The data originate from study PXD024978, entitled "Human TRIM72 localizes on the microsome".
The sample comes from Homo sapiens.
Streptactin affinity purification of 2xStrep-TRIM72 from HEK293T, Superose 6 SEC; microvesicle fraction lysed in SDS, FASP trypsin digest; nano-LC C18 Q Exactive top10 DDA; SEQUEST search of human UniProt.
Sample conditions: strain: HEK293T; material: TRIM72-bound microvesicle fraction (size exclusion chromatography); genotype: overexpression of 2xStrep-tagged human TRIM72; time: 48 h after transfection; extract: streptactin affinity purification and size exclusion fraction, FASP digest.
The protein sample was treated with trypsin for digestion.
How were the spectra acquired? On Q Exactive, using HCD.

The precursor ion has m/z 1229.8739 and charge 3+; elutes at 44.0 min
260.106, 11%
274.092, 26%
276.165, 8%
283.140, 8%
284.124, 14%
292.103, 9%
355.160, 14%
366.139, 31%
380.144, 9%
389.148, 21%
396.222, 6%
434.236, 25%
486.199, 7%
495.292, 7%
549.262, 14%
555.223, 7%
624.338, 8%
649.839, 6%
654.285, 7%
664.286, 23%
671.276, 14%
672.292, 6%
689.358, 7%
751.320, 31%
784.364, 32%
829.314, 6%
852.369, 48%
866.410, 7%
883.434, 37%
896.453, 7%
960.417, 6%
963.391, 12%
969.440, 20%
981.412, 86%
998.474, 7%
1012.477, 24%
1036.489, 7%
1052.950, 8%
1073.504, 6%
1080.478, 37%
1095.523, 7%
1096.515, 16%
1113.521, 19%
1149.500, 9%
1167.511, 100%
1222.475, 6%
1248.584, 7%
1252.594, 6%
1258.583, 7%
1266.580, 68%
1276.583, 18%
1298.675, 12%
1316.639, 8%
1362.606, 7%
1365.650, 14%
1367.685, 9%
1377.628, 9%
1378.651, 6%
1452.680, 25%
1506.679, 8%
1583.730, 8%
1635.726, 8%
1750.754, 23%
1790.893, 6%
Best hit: MQEPGQIVETYTEEDPEGAMSVVSVETSDDGTTR
Match confidence: near certain
Molecular formula: C151H239N39O64S2; Calculated monoisotopic mass: 3686.6087 Da; Protein: Catenin delta-1 (CTNND1, O60716); Species: Homo sapiens
Matched peaks:
260.11 → b2
276.17 → y2
283.14 → internal PGQ
284.12 → internal EPG
355.16 → internal QEP
389.15 → b3
396.22 → internal PGQI
434.24 → y4
486.20 → b4
495.29 → internal PGQIV
549.26 → y5
624.34 → internal PGQIVE
664.29 → y6
671.28 → b6
751.32 → y7
784.36 → b7
852.37 → y8
866.41 → b8-NH3
883.43 → b8
963.39 → y9-H2O
969.44 → y19++
981.41 → y9
1012.48 → b9
1080.48 → y10
1113.52 → b10
1149.50 → y11-H2O
1167.51 → y11
1248.58 → a11
1258.58 → b11-H2O
1266.58 → y12
1276.58 → b11
1365.65 → y13
1377.63 → b12
1452.68 → y14
1506.68 → b13
1583.73 → y15
1635.73 → b14
1750.75 → b15